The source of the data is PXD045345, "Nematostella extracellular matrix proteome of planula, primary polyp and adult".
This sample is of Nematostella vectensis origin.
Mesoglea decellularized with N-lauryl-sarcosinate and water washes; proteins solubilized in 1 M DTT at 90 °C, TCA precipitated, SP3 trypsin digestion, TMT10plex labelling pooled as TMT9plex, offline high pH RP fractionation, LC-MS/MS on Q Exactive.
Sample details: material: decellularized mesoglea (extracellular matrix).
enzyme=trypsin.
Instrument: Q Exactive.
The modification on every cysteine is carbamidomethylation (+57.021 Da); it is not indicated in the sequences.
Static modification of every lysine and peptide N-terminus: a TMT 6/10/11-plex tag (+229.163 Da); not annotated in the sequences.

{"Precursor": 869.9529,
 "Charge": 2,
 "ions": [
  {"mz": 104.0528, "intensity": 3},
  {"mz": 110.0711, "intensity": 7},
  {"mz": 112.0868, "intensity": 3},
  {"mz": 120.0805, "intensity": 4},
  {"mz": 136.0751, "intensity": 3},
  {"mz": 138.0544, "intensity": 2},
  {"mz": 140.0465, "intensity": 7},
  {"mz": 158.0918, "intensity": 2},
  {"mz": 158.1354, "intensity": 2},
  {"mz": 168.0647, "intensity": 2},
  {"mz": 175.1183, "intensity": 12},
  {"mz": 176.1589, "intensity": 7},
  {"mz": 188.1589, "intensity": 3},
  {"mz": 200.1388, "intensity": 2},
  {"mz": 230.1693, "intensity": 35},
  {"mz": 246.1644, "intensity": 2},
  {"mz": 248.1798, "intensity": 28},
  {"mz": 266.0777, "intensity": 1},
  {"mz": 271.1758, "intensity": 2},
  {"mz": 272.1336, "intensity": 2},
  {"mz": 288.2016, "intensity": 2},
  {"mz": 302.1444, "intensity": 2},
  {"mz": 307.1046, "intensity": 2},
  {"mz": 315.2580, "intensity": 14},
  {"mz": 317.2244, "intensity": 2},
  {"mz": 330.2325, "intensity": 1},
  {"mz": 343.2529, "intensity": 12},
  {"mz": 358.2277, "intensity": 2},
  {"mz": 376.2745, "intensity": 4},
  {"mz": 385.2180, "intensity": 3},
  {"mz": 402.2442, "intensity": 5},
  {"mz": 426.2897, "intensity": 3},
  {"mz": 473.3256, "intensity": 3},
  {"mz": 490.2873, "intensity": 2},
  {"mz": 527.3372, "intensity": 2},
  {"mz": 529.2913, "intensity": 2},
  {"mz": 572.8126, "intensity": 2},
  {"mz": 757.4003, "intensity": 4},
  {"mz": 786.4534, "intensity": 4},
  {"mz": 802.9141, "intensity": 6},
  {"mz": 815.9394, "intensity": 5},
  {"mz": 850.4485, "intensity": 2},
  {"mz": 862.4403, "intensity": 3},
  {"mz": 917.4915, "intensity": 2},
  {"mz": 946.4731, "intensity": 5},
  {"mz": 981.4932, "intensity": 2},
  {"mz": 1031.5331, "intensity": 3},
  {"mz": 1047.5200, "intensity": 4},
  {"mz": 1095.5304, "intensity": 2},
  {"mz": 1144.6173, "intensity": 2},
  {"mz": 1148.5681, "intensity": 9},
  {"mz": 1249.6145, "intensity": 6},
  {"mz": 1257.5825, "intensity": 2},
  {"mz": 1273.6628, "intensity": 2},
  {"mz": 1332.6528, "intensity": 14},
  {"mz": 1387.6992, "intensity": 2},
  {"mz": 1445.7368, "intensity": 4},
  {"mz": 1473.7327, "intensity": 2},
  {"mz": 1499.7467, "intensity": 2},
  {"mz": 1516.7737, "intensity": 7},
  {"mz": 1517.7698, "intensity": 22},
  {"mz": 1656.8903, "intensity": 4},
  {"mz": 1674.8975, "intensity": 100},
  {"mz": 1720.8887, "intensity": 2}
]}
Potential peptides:
- LM[Oxidation]TTTGMNLENLR (prob. 0.99)
Modifications: oxidation on M2; Elemental formula: C69[13C]4H128N19[15N]O24S2; Precursor mass error: -2.5 ppm; Protein match: Leucine-rich repeat-containing protein 23 (NEMVEDRAFT_v1g237728, A7REV6); Taxon: Nematostella vectensis
What each peak is:
mz,ion
104.0528,M immonium
112.0868,R-NH3 immonium
158.0918,y1-NH3
175.1183,y1
230.1693,intact tag
271.1758,y2-NH3
288.2016,y2
315.2580,a1
343.2529,b1
385.2180,y3-NH3
402.2442,y3
426.2897,b2-CH4SO
490.2873,b2
527.3372,b3-CH4SO
786.4534,b6-CH4SO
850.4485,b6
917.4915,b7-CH4SO
946.4731,y8
981.4932,b7
1031.5331,b8-CH4SO
1047.5200,y9
1095.5304,b8
1144.6173,b9-CH4SO
1148.5681,y10
1249.6145,y11
1273.6628,b10-CH4SO
1332.6528,y12-CH4SO
1387.6992,b11-CH4SO